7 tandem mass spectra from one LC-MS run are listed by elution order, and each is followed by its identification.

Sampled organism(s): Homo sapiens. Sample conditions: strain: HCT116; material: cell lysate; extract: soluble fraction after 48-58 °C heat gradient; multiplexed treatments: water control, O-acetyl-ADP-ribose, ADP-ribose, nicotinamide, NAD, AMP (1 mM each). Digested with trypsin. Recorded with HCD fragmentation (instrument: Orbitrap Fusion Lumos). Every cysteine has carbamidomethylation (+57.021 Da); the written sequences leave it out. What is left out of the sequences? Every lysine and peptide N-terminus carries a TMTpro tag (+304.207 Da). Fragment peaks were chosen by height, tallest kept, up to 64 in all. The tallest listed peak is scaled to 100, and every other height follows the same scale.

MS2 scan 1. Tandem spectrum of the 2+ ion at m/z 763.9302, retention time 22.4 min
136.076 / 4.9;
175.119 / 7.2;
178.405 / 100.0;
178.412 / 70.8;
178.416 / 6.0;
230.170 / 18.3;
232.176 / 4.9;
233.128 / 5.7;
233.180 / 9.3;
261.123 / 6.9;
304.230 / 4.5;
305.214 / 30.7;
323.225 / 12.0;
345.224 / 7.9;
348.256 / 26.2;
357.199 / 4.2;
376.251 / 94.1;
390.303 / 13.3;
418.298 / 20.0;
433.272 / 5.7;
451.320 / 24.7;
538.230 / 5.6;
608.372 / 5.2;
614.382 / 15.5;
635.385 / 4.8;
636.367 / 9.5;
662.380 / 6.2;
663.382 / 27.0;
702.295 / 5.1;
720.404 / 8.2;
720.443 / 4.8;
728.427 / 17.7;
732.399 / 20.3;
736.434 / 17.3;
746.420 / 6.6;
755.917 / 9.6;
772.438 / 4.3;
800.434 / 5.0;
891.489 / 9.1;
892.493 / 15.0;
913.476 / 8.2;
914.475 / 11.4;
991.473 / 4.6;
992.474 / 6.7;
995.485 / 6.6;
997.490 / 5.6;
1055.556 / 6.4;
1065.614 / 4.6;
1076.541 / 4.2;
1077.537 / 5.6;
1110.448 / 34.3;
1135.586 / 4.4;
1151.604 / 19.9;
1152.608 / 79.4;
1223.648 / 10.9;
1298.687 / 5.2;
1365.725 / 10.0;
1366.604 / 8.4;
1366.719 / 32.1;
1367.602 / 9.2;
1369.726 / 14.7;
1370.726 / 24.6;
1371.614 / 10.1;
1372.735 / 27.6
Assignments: 376.25 -> b1 | 305.21 -> intact tag | 348.26 -> a1 | 451.32 -> y1 | 1151.60 -> y6 | 728.43 -> y3 | 614.38 -> y2 | 636.37 -> b3 | 891.49 -> y4 | 913.48 -> b5 | 1077.54 -> b6 isotope | 538.23 -> internal-PYYN | 608.37 -> a3 | 136.08 -> imm(Y) | 1076.54 -> b6
Suggested sequence: APYYNYK
Certainty: almost certain, 99%
Could also be: nothing close
Mods: only the fixed ones
Calculated mass: 1525.8426 Da
Share of listed intensity explained: 27%
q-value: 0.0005
Protein match: Di-N-acetylchitobiase (CTBS, Q01459)
Location: 313-319

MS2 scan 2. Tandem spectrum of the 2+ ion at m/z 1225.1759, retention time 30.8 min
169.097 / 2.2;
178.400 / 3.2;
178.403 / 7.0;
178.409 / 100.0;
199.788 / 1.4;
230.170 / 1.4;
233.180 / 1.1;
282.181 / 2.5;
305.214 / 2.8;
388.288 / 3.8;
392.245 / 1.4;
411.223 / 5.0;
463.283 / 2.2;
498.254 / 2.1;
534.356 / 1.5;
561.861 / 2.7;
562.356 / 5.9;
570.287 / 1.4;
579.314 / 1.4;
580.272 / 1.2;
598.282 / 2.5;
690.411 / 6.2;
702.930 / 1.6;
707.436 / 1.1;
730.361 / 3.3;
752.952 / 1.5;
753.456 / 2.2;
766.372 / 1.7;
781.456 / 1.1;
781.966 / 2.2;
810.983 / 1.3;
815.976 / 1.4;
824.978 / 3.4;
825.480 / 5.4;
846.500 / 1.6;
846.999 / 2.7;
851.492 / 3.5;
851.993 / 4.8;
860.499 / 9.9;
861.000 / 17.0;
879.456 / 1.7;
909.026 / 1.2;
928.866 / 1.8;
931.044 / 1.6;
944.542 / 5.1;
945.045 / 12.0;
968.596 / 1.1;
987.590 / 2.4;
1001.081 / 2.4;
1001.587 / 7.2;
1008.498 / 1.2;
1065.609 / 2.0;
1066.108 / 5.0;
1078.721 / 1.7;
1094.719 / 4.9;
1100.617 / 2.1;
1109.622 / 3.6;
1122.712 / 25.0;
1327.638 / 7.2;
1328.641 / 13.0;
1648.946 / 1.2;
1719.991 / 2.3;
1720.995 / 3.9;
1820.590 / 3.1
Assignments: 1122.71 -> b5 | 861.00 -> b12++ isotope | 860.50 -> b12++ | 1327.64 -> y14 | 690.41 -> b4 | 562.36 -> b3 | 825.48 -> b11++ isotope | 944.54 -> b14++ | 1066.11 -> b16++ isotope | 411.22 -> internal-PAIE | 1094.72 -> a5 | 851.99 -> b12-H2O++ isotope | 1721.00 -> b12 isotope | 851.49 -> b12-H2O++ | 824.98 -> b11++ | 730.36 -> y7 | 305.21 -> intact tag | 282.18 -> internal-PAI | 1001.08 -> b15++ | 1719.99 -> b12 | 753.46 -> b9++ isotope | 463.28 -> b2 | 498.25 -> internal-PAIES | 1100.62 -> b17-NH3++ | 1065.61 -> b16++ | 752.95 -> b9++ | 534.36 -> a3 | 392.25 -> b1 | 815.98 -> b11-H2O++ | 909.03 -> b13++ | 1648.95 -> b11 | 781.46 -> b10++
Suggested sequence: SAVQKPPSTGSAPAIESVD
Certainty: almost certain, 99%
Could also be: nothing close
Mods: only the fixed ones
Calculated mass: 2448.3357 Da
Share of listed intensity explained: 43%
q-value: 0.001
Protein match: Gamma-taxilin (TXLNG, Q9NUQ3)
Location: 510-528

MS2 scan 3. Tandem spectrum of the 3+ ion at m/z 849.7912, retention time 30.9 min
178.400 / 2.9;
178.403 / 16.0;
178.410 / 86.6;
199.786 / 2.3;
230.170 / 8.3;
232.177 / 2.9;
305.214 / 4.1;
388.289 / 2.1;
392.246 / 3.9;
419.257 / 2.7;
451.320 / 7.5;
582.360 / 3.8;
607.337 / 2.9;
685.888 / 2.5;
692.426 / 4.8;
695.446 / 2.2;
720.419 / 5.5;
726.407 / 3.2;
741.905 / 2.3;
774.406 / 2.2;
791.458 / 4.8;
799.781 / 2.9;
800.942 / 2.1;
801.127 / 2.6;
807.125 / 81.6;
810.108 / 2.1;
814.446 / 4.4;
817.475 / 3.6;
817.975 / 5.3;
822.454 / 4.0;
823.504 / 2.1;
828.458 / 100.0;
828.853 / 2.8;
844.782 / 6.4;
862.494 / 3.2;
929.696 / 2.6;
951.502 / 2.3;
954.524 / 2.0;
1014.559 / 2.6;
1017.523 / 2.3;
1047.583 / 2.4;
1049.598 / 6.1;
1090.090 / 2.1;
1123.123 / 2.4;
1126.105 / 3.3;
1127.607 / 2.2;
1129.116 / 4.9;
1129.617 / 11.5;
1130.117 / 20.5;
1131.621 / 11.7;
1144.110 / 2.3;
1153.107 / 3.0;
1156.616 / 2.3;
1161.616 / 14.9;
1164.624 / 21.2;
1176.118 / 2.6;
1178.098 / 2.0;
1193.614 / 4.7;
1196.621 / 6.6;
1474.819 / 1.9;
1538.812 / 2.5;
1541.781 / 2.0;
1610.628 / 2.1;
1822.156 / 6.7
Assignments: 828.46 -> precursor-CH4SO+++ | 451.32 -> y1 | 1049.60 -> y6 | 720.42 -> b5 | 791.46 -> b6 | 692.43 -> a5 | 305.21 -> intact tag | 392.25 -> b1 | 582.36 -> y2 | 726.41 -> y9++ | 862.49 -> b7 | 607.34 -> b4 | 695.45 -> y3 | 823.50 -> y4
Suggested sequence: SGTGIAAM(+15.99)SVM(+15.99)RPEQIMK
Certainty: highly likely, 90%
Could also be: nothing close
Mods: oxidation on M8 and oxidation on M11
Calculated mass: 2546.3516 Da
Share of listed intensity explained: 28%
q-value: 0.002
Protein match: V-type proton ATPase 16 kDa proteolipid subunit c (ATP6V0C, P27449)
Location: 37-54

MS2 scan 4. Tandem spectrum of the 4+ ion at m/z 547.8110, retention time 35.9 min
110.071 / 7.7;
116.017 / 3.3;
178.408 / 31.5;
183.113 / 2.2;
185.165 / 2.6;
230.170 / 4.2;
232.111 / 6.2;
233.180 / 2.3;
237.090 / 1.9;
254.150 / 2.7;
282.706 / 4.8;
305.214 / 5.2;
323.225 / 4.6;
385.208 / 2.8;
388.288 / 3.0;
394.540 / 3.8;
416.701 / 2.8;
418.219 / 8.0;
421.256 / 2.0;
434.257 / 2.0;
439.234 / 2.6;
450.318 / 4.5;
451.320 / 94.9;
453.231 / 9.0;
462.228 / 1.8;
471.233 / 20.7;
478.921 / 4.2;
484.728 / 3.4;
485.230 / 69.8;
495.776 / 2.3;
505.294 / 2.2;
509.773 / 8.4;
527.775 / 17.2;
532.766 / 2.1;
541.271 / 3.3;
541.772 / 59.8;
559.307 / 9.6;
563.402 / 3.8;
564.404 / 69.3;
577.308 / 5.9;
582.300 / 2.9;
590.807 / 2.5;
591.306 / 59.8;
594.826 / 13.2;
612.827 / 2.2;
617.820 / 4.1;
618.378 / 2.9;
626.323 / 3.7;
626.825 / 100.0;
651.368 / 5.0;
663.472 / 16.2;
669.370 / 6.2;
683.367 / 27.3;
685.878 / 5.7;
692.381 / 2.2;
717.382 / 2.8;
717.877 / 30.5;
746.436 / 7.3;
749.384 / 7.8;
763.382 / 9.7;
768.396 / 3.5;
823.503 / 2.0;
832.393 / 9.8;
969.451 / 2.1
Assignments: 626.83 -> b9++ | 451.32 -> y1 | 485.23 -> b6++ | 564.40 -> y2 | 541.77 -> b7++ | 591.31 -> b8++ | 683.37 -> b10++ | 663.47 -> y3 | 832.39 -> b5 | 763.38 -> b11++ | 418.22 -> b9+++ | 110.07 -> imm(H) | 305.21 -> intact tag | 282.71 -> y2++ | 617.82 -> b9-H2O++ | 394.54 -> b8+++ | 768.40 -> b5-CH4SO | 582.30 -> b8-H2O++ | 416.70 -> b5++ | 969.45 -> b6 | 532.77 -> b7-H2O++ | 823.50 -> y4 | 434.26 -> b1 | 421.26 -> internal-HIVA
Suggested sequence: EM(+15.99)GGHHIVALCVLK
Certainty: almost certain, 99%
Could also be: nothing close
Mods: oxidation on M2
Calculated mass: 2187.2153 Da
Share of listed intensity explained: 69%
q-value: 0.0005
Protein match: Hypoxanthine-guanine phosphoribosyltransferase (HPRT1, P00492)
Location: 56-69

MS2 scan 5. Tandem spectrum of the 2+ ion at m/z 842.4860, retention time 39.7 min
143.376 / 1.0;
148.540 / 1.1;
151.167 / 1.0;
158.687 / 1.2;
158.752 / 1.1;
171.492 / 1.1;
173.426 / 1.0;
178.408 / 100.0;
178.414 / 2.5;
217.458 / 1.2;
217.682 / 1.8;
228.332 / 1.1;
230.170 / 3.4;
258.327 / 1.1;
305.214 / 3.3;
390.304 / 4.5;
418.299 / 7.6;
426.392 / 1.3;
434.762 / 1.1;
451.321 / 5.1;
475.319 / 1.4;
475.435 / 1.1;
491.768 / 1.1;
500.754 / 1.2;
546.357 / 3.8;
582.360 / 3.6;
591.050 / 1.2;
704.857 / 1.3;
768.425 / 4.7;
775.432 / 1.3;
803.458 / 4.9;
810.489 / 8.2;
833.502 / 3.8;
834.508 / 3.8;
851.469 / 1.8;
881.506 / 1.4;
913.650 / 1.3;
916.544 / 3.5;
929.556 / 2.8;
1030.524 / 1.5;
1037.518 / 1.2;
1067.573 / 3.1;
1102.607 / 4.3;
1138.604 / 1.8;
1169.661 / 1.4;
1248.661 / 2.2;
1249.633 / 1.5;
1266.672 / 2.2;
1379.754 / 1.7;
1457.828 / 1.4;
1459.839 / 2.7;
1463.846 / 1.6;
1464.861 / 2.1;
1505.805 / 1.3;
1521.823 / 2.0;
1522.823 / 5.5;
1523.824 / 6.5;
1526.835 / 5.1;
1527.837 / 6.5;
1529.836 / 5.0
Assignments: 418.30 -> b1 | 451.32 -> y1 | 803.46 -> b5 | 768.43 -> y4 | 390.30 -> a1 | 1102.61 -> b8 | 546.36 -> b2 | 582.36 -> y2 | 916.54 -> b6 | 305.21 -> intact tag | 1067.57 -> y7 | 1266.67 -> y9 | 1248.66 -> y9-H2O | 1138.60 -> y8 | 1249.63 -> y9-NH3 | 881.51 -> y5
Suggested sequence: IQAGEIGEMK
Certainty: almost certain, 99%
Could also be: nothing close
Mods: only the fixed ones
Calculated mass: 1682.9522 Da
Share of listed intensity explained: 23%
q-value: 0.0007
Protein match: Y-box-binding protein 3 (YBX3, P16989)
Location: 259-268

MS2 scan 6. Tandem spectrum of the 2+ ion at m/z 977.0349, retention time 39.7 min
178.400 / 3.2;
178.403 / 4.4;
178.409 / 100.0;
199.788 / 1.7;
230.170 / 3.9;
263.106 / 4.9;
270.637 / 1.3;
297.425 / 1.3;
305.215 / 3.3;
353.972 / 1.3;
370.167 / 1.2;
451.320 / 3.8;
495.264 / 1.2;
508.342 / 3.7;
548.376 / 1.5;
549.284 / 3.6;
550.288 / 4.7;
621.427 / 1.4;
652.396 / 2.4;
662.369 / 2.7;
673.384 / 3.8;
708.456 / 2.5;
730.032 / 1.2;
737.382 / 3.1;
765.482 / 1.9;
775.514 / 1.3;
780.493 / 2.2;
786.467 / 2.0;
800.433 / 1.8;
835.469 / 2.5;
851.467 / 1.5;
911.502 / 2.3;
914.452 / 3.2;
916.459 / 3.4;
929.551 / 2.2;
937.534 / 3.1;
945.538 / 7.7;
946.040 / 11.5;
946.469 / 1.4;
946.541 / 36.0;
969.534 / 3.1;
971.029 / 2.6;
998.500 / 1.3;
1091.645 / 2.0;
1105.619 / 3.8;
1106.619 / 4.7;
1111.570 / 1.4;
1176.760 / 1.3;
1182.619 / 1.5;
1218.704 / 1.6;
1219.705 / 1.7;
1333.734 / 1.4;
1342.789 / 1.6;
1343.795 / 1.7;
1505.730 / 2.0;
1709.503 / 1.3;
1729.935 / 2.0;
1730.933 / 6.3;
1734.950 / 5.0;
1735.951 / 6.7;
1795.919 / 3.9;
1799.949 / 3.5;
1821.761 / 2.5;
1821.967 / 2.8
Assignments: 451.32 -> y1 | 508.34 -> y2 | 549.28 -> b2 | 305.22 -> intact tag | 914.45 -> b5 | 662.37 -> b3 | 708.46 -> y4 | 621.43 -> y3
Suggested sequence: EDLHDM(+15.99)LASLGK
Certainty: highly likely, 90%
Could also be: nothing close
Mods: oxidation on M6
Calculated mass: 1952.0534 Da
Share of listed intensity explained: 8%
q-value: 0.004

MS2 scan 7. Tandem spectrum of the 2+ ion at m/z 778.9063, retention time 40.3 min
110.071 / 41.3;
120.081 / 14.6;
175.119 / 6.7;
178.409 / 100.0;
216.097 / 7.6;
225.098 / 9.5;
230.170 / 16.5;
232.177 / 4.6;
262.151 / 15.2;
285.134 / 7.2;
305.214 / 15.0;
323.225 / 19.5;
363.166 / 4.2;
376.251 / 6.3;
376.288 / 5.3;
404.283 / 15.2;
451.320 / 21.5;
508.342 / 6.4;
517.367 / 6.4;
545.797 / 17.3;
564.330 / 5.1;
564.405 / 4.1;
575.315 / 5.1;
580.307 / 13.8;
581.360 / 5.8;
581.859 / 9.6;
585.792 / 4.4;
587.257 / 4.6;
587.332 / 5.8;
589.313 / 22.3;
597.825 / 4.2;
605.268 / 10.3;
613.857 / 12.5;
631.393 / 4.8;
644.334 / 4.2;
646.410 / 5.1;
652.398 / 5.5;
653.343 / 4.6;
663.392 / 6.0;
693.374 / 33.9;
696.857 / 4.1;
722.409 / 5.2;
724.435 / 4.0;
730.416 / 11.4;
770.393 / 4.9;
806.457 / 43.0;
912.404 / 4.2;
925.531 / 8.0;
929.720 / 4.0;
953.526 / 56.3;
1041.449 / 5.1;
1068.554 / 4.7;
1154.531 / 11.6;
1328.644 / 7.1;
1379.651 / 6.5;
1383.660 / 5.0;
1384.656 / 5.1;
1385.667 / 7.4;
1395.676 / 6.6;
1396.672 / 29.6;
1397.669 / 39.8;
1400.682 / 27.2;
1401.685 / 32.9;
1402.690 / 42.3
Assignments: 404.28 -> b1 | 262.15 -> y2 | 305.21 -> intact tag | 120.08 -> imm(F) | 175.12 -> y1 | 517.37 -> b2 | 376.29 -> a1 | 646.41 -> b3 | 770.39 -> precursor-NH3++
Suggested sequence: VIECFNVESR
Certainty: highly likely, 90%
Could also be: nothing close
Mods: only the fixed ones
Calculated mass: 1555.7989 Da
Share of listed intensity explained: 10%
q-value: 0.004
Protein match: Rho guanine nucleotide exchange factor 10 (ARHGEF10, O15013)
Location: 947-956